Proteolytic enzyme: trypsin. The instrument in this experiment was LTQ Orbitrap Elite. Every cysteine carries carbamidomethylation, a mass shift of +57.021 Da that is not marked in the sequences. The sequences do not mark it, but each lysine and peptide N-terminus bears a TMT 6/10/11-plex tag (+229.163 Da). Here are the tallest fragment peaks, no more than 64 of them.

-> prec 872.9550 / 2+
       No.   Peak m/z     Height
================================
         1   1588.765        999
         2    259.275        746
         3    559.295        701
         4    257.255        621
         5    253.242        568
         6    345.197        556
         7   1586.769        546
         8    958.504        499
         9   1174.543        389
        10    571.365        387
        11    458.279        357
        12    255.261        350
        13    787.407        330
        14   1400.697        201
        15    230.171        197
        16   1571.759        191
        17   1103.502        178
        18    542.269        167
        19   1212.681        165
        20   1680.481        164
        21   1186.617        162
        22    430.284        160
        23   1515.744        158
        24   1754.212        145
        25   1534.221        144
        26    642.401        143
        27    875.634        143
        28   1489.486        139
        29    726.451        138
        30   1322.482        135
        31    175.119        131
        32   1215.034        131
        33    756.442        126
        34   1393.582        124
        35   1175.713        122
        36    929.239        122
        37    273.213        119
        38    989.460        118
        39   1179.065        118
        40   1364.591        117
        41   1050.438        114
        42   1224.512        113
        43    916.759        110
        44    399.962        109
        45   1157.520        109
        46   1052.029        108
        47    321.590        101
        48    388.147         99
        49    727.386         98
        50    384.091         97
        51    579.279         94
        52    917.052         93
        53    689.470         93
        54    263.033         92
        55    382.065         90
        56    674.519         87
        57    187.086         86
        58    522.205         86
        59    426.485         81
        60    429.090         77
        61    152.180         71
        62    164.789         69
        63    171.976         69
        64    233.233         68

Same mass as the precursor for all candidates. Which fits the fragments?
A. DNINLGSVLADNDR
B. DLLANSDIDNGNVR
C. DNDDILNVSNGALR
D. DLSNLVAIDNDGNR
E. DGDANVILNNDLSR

Which one? B, DLLANSDIDNGNVR. Looking at matched b and y ions, we get 3 for A, 14 for B, 3 for C, 4 for D and 3 for E.

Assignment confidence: 99%
Fragment annotation: 175.12 [y1]; 559.30 [y5]; 787.41 [y7]; 989.46 [y9]; 1103.50 [y10]; 1174.54 [y11]; 1400.70 [y13]; 345.20 [b1]; 458.28 [b2]; 571.37 [b3]; 642.40 [b4]; 756.44 [b5]; 958.50 [b7]; 1186.62 [b9]; 542.27 [y5-17]; 1157.52 [y11-17]; 430.28 [a2]; 388.15 [internal ANSD]; 230.17 [intact tag]